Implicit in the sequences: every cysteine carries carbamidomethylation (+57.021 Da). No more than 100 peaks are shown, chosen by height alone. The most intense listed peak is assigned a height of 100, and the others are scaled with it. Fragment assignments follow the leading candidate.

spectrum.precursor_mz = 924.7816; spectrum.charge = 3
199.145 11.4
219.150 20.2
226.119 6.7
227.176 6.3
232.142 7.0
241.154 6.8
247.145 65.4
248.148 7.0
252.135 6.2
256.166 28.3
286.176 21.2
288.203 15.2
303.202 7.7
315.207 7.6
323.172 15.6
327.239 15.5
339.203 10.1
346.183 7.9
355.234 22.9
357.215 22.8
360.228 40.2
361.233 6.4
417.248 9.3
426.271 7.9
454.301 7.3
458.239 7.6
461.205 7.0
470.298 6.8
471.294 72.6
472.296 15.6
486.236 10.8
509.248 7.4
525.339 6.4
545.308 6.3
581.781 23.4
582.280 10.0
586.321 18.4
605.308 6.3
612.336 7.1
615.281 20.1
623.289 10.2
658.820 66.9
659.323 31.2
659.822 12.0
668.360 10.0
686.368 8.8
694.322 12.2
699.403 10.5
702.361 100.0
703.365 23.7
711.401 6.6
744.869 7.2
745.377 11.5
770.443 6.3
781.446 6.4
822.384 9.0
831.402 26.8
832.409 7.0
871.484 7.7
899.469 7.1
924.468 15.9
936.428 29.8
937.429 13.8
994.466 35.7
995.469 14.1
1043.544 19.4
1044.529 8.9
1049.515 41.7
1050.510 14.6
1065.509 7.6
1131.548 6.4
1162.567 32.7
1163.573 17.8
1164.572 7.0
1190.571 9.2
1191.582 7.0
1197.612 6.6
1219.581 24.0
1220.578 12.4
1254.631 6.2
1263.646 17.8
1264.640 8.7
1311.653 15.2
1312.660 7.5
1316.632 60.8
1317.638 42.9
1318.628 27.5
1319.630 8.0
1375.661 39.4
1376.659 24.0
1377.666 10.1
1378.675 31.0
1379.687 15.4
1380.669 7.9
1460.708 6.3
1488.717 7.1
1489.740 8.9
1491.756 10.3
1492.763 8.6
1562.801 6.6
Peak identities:
702.361  y6
658.820  y12 2+
1316.632  y12
1317.638  y12 M+1
994.466  y8
1162.567  y10
659.323  y12 2+ M+1
256.166  b3
831.402  y7
1219.581  y11
703.365  y6 M+1
581.781  y10 2+
355.234  b4
615.281  internal-PGPAYE
1163.573  y10 M+1
323.172  internal-PGPA
327.239  a4
288.203  y2
995.469  y8 M+1
1220.578  y11 M+1
659.822  y12 2+ M+2
199.145  b2
486.236  internal-PGPAY
582.280  y10 2+ M+1
417.248  y3
1065.509  y9
454.301  b5
899.469  b10
832.409  y7 M+1
1164.572  y10 M+2
461.205  internal-PAYE
226.119  internal-GPA
1197.612  b13
711.401  b8
525.339  b6
1460.708  y14
605.308  y5
252.135  internal-PGP
Peptide: VVGVVAGEMGLNADGSPGPAYEPGMELR, confident
Molecular formula: C119H190N32O40S2
Monoisotopic mass: 2771.3259 Da
Matched intensity: 46%
Species: Paracoccus denitrificans
Neutral mass: 2771.323 Da
Order not fixed by the main ion series: G7-E8, M9-G10, L11-A13, G15-S16, G24-M25, L27-R28
Apparently also in the isolation window: TAIALDTILNQANYNGR/2 at m/z 924.48, with y2 232.142, b3 286.176, y3 346.183, b4 357.215, b5 470.298, y4 509.248, y5 623.289, b7 686.368, y7 822.384, y8 936.428, y9 1049.515, y11 1263.646, y12 1378.675, y13 1491.756, y14 1562.801

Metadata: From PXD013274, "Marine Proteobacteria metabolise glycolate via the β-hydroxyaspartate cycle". Organism(s): Paracoccus denitrificans PD1222. Experimental condition: strain: PD1222; material: cells; time: mid-exponential phase; extract: SDS lysate, tryptic peptides (SP3). Proteins were subjected to digestion with trypsin. Measurements were performed with Q Exactive as the instrument.